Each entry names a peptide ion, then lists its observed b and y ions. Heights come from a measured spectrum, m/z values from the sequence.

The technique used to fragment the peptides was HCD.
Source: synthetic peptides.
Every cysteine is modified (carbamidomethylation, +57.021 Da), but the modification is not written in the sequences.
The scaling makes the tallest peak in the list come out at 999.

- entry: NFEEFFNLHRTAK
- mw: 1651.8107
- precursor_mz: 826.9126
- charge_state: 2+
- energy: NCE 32
262.119(963) "b2"
391.161(783) "b3"
475.299(686) "y4"
612.358(695) "y5"
696.357(264) "y11^2"
725.442(306) "y6"
839.485(803) "y7"
986.553(999) "y8"
1133.621(596) "y9"
1262.664(574) "y10"
1391.707(524) "y11"

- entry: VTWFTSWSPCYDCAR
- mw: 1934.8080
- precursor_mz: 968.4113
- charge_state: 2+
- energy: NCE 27
201.123(17) "b2"
387.203(108) "b3"
406.187(121) "y3"
521.214(33) "y4"
534.271(74) "b4"
635.319(26) "b5"
684.277(36) "y5"
722.351(30) "b6"
868.353(80) "y13^2"
941.360(999) "y7"
1028.392(950) "y8"
1214.472(461) "y9"
1301.504(511) "y10"
1402.551(489) "y11"
1549.620(212) "y12"

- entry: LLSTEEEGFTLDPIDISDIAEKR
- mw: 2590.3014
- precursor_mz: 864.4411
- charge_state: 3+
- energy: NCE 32
175.119(472) "y1"
227.175(999) "b2"
303.214(253) "y2"
314.207(276) "b3"
503.294(160) "y4"
523.777(124) "y9^2"
616.378(332) "y5"
628.846(673) "y11^2"
686.359(146) "y12^2"
731.405(158) "y6"
742.901(117) "y13^2"
793.425(147) "y14^2"
818.437(541) "y7"
895.470(187) "y16^2"
931.521(395) "y8"
959.991(142) "y17^2"
1024.513(118) "y18^2"
1046.548(567) "y9"
1089.034(117) "y19^2"
1256.684(999) "y11"
1371.711(381) "y12"
1484.796(127) "y13"

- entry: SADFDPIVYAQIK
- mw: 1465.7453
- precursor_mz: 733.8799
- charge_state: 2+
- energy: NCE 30
147.113(89) "y1"
159.076(314) "b2"
260.197(52) "y2"
274.103(745) "b3"
388.255(57) "y3"
421.172(55) "b4"
459.293(165) "y4"
466.284(220) "y8^2"
536.199(174) "b5"
622.356(281) "y5"
721.424(233) "y6"
746.336(42) "b7"
834.508(71) "y7"
845.404(21) "b8"
931.561(999) "y8"
1046.588(316) "y9"
1193.656(105) "y10"
1308.683(63) "y11"

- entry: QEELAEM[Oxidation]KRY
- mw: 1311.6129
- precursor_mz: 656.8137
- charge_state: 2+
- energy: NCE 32
182.081(37) "y1"
258.108(303) "b2"
338.182(200) "y2"
387.151(314) "b3"
407.200(170) "y6^2"
463.742(191) "y7^2"
466.277(215) "y3"
500.235(44) "b4"
528.263(127) "y8^2"
566.277(250) "b9^2"
571.272(41) "b5"
592.784(106) "y9^2"
613.313(220) "y4"
742.355(525) "y5"
813.392(999) "y6"
926.476(420) "y7"
1055.519(448) "y8"
1184.562(92) "y9"

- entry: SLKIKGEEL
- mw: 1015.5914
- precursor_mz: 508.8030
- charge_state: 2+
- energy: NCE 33
132.102(270) "y1"
201.123(229) "b2"
261.145(52) "y2"
329.218(85) "b3"
378.734(41) "b7^2"
408.745(434) "y7^2"
442.302(231) "b4"
443.256(120) "b8^2"
447.209(17) "y4"
465.287(88) "y8^2"
570.397(28) "b5"
575.304(486) "y5"
627.419(27) "b6"
688.388(674) "y6"
756.461(88) "b7"
816.483(999) "y7"
885.504(168) "b8"
929.567(29) "y8"